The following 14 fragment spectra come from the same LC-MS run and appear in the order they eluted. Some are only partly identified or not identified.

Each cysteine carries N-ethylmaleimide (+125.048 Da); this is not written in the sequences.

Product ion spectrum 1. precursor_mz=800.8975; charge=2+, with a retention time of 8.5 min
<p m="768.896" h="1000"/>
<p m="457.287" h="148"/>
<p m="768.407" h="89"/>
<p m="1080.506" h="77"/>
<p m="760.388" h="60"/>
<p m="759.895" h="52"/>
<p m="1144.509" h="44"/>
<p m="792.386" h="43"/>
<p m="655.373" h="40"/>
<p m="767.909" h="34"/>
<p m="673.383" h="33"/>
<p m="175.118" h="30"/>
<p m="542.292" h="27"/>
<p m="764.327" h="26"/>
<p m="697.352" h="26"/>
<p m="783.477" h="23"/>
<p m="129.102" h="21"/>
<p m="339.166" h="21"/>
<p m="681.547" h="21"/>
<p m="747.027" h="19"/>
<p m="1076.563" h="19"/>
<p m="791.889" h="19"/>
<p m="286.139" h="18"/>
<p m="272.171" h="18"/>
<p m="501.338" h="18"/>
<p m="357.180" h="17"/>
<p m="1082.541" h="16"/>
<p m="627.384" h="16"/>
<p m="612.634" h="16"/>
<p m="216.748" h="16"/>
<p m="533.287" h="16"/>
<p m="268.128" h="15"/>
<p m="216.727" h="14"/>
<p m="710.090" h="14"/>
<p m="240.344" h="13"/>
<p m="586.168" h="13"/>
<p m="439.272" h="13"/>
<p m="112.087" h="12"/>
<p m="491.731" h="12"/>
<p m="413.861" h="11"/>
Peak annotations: 175.118 y1; 272.171 y2; 457.287 y4; 286.139 b3; 357.180 b4; 1144.509 b12; 268.128 b3-H2O; 339.166 b4-H2O; 1080.506 b12-CH4SO; 768.896 precursor-CH4SO²⁺; 791.889 precursor-H2O²⁺; 792.386 precursor-NH3²⁺; 112.087 immonium R-NH3
Peptide candidates:
* (ac)-AATASPGAGRM(ox)DGKPR: strong
Monoisotopic mass: 1599.7787 Da
Error: +1.1 ppm
Source protein: Mitochondrial 2-oxoglutarate/malate carrier protein (Slc25a11, P97700)
Order not fixed by the main ion series: A1-T3, S5-D12, G13-K14

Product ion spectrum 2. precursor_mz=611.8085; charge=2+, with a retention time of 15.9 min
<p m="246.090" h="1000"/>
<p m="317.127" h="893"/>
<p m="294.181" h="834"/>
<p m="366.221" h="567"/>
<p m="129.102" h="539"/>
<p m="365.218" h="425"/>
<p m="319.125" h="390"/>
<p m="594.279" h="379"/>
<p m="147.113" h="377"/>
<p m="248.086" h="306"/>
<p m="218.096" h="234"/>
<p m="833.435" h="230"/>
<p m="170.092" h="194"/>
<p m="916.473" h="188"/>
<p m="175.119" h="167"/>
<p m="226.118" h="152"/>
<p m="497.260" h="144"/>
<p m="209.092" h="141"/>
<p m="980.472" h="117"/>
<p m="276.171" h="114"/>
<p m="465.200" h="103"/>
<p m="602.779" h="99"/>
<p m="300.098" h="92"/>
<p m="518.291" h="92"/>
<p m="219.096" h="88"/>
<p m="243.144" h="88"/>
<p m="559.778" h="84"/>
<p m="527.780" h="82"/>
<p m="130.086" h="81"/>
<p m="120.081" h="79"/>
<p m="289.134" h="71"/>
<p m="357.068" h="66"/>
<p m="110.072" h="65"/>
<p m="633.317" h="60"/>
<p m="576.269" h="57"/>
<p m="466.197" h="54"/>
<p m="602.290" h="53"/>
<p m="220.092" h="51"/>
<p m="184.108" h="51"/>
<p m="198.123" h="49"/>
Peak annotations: 175.119 y1; 518.291 y4; 633.317 y5; 833.435 y7; 980.472 y8; 243.144 b2; 916.473 y8-CH4SO; 226.118 b2-NH3
Peptide candidates:
* NKM(ox)SLDTIER: strong
Monoisotopic mass: 1221.6023 Da
Error: +0.1 ppm
Source protein: Carnitine O-palmitoyltransferase 1, muscle isoform (Cpt1b, Q63704)
Order not fixed by the main ion series: N1-K2, S4-L5, T7-E9

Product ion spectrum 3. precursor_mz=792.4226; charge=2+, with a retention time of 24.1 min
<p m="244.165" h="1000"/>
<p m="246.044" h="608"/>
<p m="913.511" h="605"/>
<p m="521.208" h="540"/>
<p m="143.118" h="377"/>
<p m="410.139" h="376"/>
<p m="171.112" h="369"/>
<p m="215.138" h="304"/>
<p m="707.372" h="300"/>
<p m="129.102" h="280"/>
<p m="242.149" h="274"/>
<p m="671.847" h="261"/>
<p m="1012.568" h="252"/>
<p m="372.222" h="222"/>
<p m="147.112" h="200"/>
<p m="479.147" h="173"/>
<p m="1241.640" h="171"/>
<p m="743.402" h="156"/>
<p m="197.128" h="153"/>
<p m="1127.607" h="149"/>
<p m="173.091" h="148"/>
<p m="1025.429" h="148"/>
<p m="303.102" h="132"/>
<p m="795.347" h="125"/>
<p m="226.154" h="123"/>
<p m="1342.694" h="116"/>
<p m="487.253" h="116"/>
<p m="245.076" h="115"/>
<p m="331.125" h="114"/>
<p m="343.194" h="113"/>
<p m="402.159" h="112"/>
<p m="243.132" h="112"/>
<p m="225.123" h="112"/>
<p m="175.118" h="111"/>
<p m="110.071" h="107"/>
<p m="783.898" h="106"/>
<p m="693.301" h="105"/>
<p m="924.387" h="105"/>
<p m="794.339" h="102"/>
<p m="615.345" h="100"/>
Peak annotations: 147.112 y1; 244.165 y2; 372.222 y4; 487.253 y5; 615.345 y6; 743.402 y7; 913.511 y9; 1012.568 y10; 1127.607 y11; 1241.640 y12; 1342.694 y13; 671.847 y13²⁺; 707.372 y14²⁺; 171.112 b2; 242.149 b3; 343.194 b4; 129.102 y1-H2O; 226.154 y2-H2O; 143.118 a2; 783.898 precursor-NH3²⁺; 173.091 internal AT; 331.125 internal TND; 402.159 internal ATND
Peptide candidates:
* GIATNDVGIQKDGAPK: very strong
Monoisotopic mass: 1582.8315 Da
Error: -0.5 ppm
Source protein: Electron transfer flavoprotein-ubiquinone oxidoreductase, mitochondrial (Etfdh, Q6UPE1)
Order not fixed by the main ion series: G1-I2, G8-I9, G13-A14

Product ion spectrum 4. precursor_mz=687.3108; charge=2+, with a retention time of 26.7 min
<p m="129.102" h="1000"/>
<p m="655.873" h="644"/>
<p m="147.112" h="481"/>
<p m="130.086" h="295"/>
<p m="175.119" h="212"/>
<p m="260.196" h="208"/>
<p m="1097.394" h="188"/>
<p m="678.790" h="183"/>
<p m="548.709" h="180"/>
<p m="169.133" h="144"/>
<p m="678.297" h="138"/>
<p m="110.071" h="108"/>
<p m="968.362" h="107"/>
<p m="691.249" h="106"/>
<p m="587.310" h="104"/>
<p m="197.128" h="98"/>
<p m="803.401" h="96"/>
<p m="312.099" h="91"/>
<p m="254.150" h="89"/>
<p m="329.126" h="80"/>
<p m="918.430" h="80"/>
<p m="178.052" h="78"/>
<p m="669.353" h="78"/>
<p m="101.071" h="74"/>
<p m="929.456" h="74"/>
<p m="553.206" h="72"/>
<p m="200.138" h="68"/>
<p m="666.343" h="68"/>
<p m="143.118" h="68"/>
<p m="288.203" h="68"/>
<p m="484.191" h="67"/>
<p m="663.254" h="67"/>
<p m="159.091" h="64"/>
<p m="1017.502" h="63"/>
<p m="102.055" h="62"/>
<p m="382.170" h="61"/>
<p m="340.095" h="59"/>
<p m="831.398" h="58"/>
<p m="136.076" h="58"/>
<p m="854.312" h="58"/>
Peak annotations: 147.112 y1; 260.196 y2; 666.343 y5; 803.401 y6; 918.430 y7; 1017.502 y8; 129.102 y1-H2O; 130.086 y1-NH3; 340.095 b2-NH3; 553.206 b4-H2O; 691.249 b5-NH3; 854.312 b6-NH3; 968.362 b7-NH3; 484.191 b7-H2O²⁺; 1097.394 b8-NH3; 548.709 b8-H2O²⁺; 101.071 a1; 329.126 a2; 678.297 precursor-H2O²⁺; 678.790 precursor-NH3²⁺; 102.055 immonium E; 110.071 immonium H; 136.076 immonium Y
Peptide candidates:
* QCVDHYNEIK: very strong
Monoisotopic mass: 1372.6082 Da
Error: -0.8 ppm
Order not fixed by the main ion series: Q1-C2, Y6-E8

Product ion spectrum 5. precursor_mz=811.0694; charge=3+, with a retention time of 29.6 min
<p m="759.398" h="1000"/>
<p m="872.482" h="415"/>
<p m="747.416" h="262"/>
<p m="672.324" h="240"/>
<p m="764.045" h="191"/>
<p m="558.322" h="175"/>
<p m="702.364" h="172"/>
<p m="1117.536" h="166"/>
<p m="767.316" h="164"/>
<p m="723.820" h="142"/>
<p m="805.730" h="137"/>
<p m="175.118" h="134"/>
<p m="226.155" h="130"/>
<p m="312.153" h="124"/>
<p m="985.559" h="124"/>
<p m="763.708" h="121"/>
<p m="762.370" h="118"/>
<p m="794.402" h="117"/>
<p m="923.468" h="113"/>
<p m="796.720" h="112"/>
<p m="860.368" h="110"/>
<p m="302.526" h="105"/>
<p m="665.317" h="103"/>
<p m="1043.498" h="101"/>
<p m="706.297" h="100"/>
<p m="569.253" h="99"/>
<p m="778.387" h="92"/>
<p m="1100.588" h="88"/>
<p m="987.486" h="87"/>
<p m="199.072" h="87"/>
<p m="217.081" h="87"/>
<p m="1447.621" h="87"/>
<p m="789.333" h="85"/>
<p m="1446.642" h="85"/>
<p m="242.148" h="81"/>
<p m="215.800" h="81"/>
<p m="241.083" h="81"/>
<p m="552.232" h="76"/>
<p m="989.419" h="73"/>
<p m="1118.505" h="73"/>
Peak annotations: 558.322 y5; 759.398 y8; 872.482 y9; 985.559 y10; 1100.588 y11; 987.486 y20²⁺; 217.081 b2; 1446.642 b14; 723.820 b14²⁺; 199.072 b2-H2O; 312.153 b3-H2O; 569.253 b5-H2O; 226.155 internal PK; 242.148 internal LQ
Peptide candidates:
* ESLQEAGKSDANTDLIGGSPKGEK: strong
Monoisotopic mass: 2430.1874 Da
Error: -0.4 ppm
Source protein: Monocarboxylate transporter 1 (Slc16a1, P53987)
Order not fixed by the main ion series: E1-S2, L3-Q4, E5-T13, G17-S19, P20-K24

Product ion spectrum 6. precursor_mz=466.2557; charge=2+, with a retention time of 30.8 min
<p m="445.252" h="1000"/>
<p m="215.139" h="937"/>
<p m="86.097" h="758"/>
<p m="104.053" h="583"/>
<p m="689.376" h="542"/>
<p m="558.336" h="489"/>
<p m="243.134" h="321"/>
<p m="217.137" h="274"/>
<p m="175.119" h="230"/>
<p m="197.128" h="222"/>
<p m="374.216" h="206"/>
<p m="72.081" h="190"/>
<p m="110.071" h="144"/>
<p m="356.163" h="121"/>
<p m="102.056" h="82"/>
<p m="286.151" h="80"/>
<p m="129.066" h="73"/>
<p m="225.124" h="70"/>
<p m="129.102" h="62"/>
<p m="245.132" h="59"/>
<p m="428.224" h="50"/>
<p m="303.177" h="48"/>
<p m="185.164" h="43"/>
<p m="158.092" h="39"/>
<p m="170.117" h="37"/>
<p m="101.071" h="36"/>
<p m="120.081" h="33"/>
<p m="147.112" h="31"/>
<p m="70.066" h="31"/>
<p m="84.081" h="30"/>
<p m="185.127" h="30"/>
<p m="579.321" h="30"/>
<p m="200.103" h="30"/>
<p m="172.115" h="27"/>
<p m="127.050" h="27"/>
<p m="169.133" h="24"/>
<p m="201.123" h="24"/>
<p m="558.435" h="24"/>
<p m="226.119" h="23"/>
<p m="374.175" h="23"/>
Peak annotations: 175.119 y1; 303.177 y2; 374.216 y3; 445.252 y4; 558.336 y5; 689.376 y6; 243.134 b2; 374.175 b3; 158.092 y1-NH3; 286.151 y2-NH3; 428.224 y4-NH3; 225.124 b2-H2O; 356.163 b3-H2O; 102.056 a1; 215.139 a2; 185.127 internal IA; 200.103 internal AQ; 217.137 internal IM-CO; 245.132 internal IM; 86.097 immonium L/I; 101.071 immonium Q; 104.053 immonium M
Peptide candidates:
* EIMIAAQR: very strong
Monoisotopic mass: 930.4957 Da
Error: +1.2 ppm
Source protein: Cytochrome c oxidase subunit 5B, mitochondrial (Cox5b, P12075)
Order not fixed by the main ion series: E1-I2

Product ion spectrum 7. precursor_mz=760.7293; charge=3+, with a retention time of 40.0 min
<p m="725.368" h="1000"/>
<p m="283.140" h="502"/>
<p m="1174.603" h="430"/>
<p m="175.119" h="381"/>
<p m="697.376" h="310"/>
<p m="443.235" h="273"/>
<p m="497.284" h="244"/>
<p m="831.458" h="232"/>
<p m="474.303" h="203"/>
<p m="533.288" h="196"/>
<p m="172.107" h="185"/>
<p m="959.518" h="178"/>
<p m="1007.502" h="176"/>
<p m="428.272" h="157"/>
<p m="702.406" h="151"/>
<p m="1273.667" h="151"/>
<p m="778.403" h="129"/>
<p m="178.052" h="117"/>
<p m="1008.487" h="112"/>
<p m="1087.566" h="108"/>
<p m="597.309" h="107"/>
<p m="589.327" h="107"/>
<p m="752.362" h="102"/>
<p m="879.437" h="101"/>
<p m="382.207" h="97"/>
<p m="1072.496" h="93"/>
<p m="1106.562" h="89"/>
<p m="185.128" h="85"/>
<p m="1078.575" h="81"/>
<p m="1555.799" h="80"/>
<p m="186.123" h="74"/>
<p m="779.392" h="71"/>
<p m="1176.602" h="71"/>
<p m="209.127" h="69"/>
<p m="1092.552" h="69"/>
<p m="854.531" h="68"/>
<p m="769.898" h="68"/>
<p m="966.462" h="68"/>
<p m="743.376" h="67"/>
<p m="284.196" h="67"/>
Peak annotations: 175.119 y1; 474.303 y4; 589.327 y5; 702.406 y6; 831.458 y7; 959.518 y8; 1087.566 y9; 1174.603 y10; 1273.667 y11; 1555.799 y14; 778.403 y14²⁺; 443.235 b5; 597.309 b7; 725.368 b8; 879.437 b10; 1007.502 b11; 1106.562 b12; 769.898 y14-NH3²⁺; 697.376 a8; 1078.575 a12; 283.140 internal PGQ; 382.207 internal PGQV
Peptide candidates:
* RGAGTPGQPGQVSQQELDTVVR: very strong
Monoisotopic mass: 2279.1618 Da
Error: +1.9 ppm
Source protein: Protein ERGIC-53 (Lman1, Q62902)
Order not fixed by the main ion series: R1-T5, P6-G7, P9-G10, T19-V21

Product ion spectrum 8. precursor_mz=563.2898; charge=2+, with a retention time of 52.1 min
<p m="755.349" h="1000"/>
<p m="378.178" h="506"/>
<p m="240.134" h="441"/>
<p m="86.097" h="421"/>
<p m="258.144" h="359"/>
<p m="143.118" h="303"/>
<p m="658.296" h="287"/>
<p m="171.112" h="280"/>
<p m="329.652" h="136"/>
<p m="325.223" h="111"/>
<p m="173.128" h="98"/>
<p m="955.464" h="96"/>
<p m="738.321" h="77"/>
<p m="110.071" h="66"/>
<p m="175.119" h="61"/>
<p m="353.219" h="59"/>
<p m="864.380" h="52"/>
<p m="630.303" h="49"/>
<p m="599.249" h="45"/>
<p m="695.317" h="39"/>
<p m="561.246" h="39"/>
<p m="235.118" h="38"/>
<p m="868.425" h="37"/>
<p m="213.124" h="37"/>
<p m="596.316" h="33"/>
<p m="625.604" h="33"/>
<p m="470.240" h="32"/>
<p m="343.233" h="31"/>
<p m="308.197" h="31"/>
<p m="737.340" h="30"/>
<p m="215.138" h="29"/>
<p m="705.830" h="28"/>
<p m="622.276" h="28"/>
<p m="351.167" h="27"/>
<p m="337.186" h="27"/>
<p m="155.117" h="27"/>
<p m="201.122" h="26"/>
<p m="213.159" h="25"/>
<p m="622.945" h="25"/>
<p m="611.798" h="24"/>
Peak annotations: 175.119 y1; 561.246 y4; 658.296 y5; 329.652 y5²⁺; 755.349 y6; 378.178 y6²⁺; 868.425 y7; 955.464 y8; 171.112 b2; 258.144 b3; 737.340 y6-H2O; 738.321 y6-NH3; 240.134 b3-H2O; 353.219 b4-H2O; 143.118 a2; 173.128 internal LS-CO; 201.122 internal LS; 308.197 internal LPP; 86.097 immonium L/I
Peptide candidates:
* GLSLPPACSR: very strong
Monoisotopic mass: 1124.5648 Da
Error: +0.2 ppm
Order not fixed by the main ion series: G1-L2, A7-S9

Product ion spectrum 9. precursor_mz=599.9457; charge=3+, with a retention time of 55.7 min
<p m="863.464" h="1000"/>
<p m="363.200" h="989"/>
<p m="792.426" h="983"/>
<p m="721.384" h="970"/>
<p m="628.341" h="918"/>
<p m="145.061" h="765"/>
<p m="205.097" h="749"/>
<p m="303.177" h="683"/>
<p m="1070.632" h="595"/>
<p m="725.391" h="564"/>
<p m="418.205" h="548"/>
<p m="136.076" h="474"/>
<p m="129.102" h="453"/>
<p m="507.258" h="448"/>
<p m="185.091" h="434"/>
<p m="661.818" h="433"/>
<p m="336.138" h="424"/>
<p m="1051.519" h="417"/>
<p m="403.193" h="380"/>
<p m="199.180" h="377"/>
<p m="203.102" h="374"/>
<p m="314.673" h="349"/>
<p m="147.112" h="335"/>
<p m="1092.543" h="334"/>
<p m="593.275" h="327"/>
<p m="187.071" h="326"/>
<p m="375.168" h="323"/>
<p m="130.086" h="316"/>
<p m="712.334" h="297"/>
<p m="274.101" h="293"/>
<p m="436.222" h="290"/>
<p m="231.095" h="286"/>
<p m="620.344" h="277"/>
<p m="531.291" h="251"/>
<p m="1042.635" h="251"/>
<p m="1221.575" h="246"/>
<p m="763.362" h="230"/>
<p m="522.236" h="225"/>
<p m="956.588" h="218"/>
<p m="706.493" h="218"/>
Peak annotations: 147.112 y1; 375.168 y2; 522.236 y3; 593.275 y4; 1092.543 y8; 1221.575 y9; 661.818 y10²⁺; 145.061 b2; 274.101 b3; 712.334 b13²⁺; 129.102 y1-H2O; 130.086 y1-NH3
Peptide candidates:
* SGETTTEEEIKAFCK: very strong
Monoisotopic mass: 1796.8138 Da
Error: +0.8 ppm
Order not fixed by the main ion series: S1-G2, E8-K11
Looks chimeric with: FGMAATLAGTMK (2+, m/z 599.80): 205.097 b2; 336.138 b3; 436.222 y4; 507.258 y5; 620.344 y6; 792.426 y8; 863.464 y9; 1051.519 y11

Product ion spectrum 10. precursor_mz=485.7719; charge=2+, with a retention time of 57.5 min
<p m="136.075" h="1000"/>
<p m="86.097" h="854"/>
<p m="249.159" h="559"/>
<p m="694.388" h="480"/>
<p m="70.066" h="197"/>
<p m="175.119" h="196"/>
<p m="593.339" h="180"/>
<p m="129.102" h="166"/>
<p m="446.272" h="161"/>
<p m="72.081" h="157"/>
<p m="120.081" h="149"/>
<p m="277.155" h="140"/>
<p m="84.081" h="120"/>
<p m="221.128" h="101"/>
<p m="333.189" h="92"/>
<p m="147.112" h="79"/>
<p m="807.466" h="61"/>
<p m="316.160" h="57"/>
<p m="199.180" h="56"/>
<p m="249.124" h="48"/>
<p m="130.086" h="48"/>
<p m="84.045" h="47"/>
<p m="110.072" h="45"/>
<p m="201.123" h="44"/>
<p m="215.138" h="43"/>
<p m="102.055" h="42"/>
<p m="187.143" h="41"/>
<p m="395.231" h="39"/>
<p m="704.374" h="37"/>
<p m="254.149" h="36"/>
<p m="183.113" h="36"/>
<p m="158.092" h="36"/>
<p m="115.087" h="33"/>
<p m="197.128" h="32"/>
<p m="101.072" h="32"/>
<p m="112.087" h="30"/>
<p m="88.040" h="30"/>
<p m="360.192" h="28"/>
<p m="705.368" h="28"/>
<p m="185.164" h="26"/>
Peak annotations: 175.119 y1; 333.189 y3; 446.272 y4; 593.339 y5; 694.388 y6; 807.466 y7; 277.155 b2; 158.092 y1-NH3; 316.160 y3-NH3; 395.231 y7-H2O²⁺; 360.192 b3-H2O; 249.159 a2; 183.113 internal LS-H2O; 187.143 internal LT-CO; 197.128 internal LT-H2O; 201.123 internal LS; 215.138 internal LT; 221.128 internal TF-CO; 249.124 internal TF; 86.097 immonium L/I; 112.087 immonium R-NH3; 120.081 immonium F; 136.075 immonium Y
Peptide candidates:
* YLTFLSAR: very strong
Monoisotopic mass: 969.5284 Da
Error: +0.9 ppm
Source protein: Choline transporter-like protein 2 (Slc44a2, B4F795)
Order not fixed by the main ion series: S6-A7

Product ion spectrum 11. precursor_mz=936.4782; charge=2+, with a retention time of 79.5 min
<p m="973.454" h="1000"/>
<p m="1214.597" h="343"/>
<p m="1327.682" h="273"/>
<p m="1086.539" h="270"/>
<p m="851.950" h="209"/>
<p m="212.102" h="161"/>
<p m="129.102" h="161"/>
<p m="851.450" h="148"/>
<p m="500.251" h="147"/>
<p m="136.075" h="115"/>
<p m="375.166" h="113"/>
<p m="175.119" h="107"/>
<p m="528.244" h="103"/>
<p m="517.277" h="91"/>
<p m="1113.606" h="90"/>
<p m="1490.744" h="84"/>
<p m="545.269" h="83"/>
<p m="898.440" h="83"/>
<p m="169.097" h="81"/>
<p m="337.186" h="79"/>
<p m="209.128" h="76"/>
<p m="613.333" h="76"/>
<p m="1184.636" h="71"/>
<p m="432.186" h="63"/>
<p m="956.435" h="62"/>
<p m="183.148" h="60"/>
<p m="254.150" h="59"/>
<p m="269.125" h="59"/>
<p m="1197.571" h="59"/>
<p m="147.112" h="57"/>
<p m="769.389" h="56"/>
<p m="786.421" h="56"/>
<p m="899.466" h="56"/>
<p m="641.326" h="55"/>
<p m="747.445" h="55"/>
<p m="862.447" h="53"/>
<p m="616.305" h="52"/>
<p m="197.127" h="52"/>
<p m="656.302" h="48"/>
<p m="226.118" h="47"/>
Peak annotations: 175.119 y1; 973.454 y7; 1086.539 y8; 1214.597 y9; 1327.682 y10; 1490.744 y11; 545.269 b5; 786.421 b7; 956.435 y7-NH3; 1197.571 y9-NH3; 528.244 b5-NH3; 641.326 b6-NH3; 769.389 b7-NH3; 517.277 a5; 197.127 internal PV; 212.102 internal PN; 269.125 internal GPN; 375.166 internal PNY; 432.186 internal GPNY; 616.305 internal PNYLQ; 136.075 immonium Y
Peptide candidates:
* LGPNYLQIPVNCPYR: strong
Monoisotopic mass: 1870.9400 Da
Error: +1.0 ppm
Order not fixed by the main ion series: L1-N4, P9-Y14

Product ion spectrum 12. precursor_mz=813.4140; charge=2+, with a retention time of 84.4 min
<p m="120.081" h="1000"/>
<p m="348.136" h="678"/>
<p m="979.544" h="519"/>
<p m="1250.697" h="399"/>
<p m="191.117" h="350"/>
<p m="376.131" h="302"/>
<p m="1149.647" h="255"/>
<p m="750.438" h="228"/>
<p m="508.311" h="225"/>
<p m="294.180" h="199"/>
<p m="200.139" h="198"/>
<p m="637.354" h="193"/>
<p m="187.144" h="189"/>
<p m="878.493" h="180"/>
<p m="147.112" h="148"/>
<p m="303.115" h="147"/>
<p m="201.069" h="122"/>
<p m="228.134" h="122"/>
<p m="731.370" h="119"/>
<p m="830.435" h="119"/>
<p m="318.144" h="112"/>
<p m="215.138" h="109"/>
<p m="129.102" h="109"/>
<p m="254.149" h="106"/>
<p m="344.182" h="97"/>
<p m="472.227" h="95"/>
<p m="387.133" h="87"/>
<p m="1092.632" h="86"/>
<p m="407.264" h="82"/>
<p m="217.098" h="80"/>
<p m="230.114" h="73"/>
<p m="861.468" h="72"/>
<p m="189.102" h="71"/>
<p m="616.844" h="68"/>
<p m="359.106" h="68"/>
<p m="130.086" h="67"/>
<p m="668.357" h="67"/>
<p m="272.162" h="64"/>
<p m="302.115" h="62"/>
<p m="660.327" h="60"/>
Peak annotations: 147.112 y1; 294.180 y2; 407.264 y3; 508.311 y4; 637.354 y5; 750.438 y6; 878.493 y7; 979.544 y8; 1092.632 y9; 1149.647 y10; 1250.697 y11; 376.131 b2; 129.102 y1-H2O; 130.086 y1-NH3; 861.468 y7-NH3; 616.844 y11-H2O²⁺; 731.370 y12-NH3²⁺; 348.136 a2; 187.144 internal LT-CO; 215.138 internal LT; 230.114 internal TQ; 254.149 internal TGL-H2O; 272.162 internal TGL; 344.182 internal IET; 387.133 internal CTG; 120.081 immonium F
Peptide candidates:
* FCTGLTQIETLFK: very strong
Monoisotopic mass: 1624.8171 Da
Error: -2.2 ppm
Source protein: Creatine kinase B-type (Ckb, P07335)
Order not fixed by the main ion series: F1-C2

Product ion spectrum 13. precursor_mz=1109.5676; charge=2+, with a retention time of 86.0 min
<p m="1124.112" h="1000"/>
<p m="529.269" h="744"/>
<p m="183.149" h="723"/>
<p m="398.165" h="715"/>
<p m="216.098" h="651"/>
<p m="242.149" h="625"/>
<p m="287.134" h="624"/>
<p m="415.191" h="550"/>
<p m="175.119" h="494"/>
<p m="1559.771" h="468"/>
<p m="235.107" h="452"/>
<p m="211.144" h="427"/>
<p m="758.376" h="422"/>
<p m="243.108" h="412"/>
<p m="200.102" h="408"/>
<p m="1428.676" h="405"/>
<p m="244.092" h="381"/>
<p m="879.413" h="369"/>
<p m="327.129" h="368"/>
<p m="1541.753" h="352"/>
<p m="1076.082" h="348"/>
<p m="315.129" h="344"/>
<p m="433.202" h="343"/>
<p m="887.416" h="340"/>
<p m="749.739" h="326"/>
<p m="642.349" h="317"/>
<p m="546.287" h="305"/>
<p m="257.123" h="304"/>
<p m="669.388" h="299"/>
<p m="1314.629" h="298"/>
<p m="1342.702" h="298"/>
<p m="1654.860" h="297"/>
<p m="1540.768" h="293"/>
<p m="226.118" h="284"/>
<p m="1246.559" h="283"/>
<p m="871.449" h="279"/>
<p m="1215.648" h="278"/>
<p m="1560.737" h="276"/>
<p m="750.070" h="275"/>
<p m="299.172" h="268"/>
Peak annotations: 433.202 y4; 546.287 y5; 235.107 b2; 1246.559 b13; 1559.771 b16; 287.134 y3-H2O; 415.191 y4-H2O; 529.269 y5-NH3; 642.349 y6-NH3; 1428.676 b15-H2O; 1541.753 b16-H2O; 216.098 internal GSA; 243.108 internal GGQ; 299.172 internal QGI
Peptide candidates:
* YAVGSACIGGGQGISLIIQNTA: weak

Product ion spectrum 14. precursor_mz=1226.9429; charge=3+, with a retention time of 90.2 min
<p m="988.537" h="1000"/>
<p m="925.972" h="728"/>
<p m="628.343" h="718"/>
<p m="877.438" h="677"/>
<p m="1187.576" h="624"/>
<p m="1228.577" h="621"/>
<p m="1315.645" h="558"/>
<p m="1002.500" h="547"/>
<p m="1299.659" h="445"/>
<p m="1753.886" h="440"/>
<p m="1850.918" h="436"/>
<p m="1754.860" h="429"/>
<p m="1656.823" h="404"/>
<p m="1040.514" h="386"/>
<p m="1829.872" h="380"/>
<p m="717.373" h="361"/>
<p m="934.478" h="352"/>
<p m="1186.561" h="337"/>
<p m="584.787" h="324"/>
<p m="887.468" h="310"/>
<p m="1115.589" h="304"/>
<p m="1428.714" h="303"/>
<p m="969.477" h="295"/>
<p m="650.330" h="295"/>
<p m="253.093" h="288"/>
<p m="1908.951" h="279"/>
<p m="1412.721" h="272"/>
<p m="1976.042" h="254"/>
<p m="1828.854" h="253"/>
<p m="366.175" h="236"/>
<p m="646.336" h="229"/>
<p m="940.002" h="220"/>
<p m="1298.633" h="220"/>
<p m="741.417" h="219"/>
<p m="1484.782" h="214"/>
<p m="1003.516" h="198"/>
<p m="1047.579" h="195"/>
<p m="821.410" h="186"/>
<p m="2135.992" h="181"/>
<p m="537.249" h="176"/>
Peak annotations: 628.343 y5; 741.417 y6; 969.477 y7; 1040.514 y8; 1187.576 y9; 1315.645 y10; 1428.714 y11; 1656.823 y13; 1753.886 y14; 877.438 y14²⁺; 1850.918 y15; 925.972 y15²⁺; 2135.992 y17; 253.093 b2; 366.175 b3; 537.249 b10²⁺; 1186.561 b11; 1299.659 b12; 650.330 b12²⁺; 1412.721 b13; 1828.854 b16; 1298.633 y10-NH3; 584.787 b11-H2O²⁺; 1829.872 b16 13C
Peptide candidates:
* DHLPPPGEETLILMCGPPPMIQFACLPNLER: strong
Monoisotopic mass: 3677.7754 Da
Error: +8.5 ppm
Source protein: NADH-cytochrome b5 reductase 3 (Cyb5r3, P20070)
Order not fixed by the main ion series: D1-H2, P4-T10, C15-G16, P19-M20, P27-R31

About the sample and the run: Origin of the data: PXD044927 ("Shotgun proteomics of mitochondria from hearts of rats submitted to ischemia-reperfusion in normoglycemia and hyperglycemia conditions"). The biological material was derived from Rattus norvegicus. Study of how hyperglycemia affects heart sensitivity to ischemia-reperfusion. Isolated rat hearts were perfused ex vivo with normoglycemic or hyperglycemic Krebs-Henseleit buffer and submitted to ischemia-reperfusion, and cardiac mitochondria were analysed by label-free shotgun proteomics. Conditions of this sample: material: cardiac mitochondria; treatment: ex vivo ischemia-reperfusion; medium: hyperglycemic Krebs-Henseleit buffer. Protease used: trypsin. MS/MS acquired on Q Exactive HF.